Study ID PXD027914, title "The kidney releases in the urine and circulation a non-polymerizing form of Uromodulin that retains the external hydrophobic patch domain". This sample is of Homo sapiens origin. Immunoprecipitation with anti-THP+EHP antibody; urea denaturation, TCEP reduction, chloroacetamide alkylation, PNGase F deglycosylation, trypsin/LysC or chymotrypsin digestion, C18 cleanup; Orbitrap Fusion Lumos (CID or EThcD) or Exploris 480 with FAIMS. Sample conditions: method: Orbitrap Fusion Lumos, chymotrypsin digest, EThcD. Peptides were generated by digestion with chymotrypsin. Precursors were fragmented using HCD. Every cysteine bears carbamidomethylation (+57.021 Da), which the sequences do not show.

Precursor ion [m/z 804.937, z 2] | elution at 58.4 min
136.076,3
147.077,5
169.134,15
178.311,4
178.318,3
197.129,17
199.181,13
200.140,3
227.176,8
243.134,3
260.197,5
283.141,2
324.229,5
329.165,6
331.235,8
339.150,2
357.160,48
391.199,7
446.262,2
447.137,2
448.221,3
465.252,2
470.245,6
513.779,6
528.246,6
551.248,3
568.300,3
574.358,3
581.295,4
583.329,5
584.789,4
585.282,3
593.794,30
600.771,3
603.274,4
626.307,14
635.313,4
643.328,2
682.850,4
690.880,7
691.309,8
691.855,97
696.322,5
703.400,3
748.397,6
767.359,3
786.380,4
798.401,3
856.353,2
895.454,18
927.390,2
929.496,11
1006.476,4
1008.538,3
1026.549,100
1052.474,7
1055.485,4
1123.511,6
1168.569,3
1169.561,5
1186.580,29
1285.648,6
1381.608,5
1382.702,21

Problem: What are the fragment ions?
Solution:
260.197  y2
331.235  y3
446.262  y4
574.358  y5
703.400  y6
929.496  y8
465.252  y8++
1026.549  y9
513.779  y9++
1186.580  y10
593.794  y10++
1285.648  y11
643.328  y11++
1382.702  y12
691.855  y12++
748.397  y13++
227.176  b2
324.229  b3
583.329  b5
1008.538  y9-H2O
1168.569  y10-H2O
1169.561  y10-NH3
584.789  y10-H2O++
585.282  y10-NH3++
682.850  y12-H2O++
199.181  a2
169.134  int PV-CO
197.129  int PV
200.140  int AK
357.160  int PVC
470.245  int LPVC
581.295  int PPEEK
696.322  int PPEEKD

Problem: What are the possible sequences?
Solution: LLPVCPPEEKDAKL
Est. probability: 0.99

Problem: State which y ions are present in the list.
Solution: y2, y3, y4, y5, y6, y8, y9, y10, y11, y12 and y13.

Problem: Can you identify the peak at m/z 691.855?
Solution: m/z 691.855 is y12++: the last 12 residues (PVCPPEEKDAKL), charge 2+.

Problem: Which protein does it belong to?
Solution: Glutathione S-transferase A1 (GSTA1, P08263), residues 108 to 121.